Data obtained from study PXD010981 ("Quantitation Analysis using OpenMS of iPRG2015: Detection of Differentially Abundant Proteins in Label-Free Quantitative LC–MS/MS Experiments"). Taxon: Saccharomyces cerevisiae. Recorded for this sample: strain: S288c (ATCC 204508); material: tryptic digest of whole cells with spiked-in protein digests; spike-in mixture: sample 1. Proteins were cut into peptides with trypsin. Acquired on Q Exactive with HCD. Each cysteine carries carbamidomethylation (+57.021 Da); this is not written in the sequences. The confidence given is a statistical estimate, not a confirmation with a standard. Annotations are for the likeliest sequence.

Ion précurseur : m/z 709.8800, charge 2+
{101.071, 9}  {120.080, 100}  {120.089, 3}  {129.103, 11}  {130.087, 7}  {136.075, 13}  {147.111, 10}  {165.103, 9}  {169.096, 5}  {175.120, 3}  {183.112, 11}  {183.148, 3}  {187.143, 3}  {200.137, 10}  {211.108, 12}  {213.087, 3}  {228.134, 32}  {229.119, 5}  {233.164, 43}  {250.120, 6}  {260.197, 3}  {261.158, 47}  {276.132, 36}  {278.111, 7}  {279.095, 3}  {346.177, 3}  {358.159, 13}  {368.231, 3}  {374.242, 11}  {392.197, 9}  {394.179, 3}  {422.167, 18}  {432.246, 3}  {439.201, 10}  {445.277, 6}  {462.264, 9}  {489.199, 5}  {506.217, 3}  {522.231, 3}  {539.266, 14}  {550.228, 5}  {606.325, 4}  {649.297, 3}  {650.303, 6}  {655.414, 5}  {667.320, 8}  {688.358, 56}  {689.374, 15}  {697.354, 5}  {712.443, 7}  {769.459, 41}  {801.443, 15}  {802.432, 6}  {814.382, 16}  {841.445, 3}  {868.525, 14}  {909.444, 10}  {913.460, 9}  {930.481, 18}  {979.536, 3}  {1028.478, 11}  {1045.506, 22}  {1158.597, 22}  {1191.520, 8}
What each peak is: y1 (175.120), y4 (462.264), y6 (688.358), y7 (801.443), y8 (930.481), y9 (1045.506), y10 (1158.597), b2 (261.158), b3 (374.242), y8-NH3 (913.460), y9-NH3 (1028.478), a2 (233.164), int(LD) (229.119), int(LDE) (358.159), imm. F (120.080)
Interpretation: LFLDELPESLSR
Confidence: almost certain
Next best: none found
Calculated monoisotopic mass: 1417.7453 Da
Mass error: +0.1 ppm
Explained intensity: 47%
Protein match: Histone chaperone RTT106 (RTT106, P40161)
Taxon: Saccharomyces cerevisiae
Precursor neutral mass: 1417.745 Da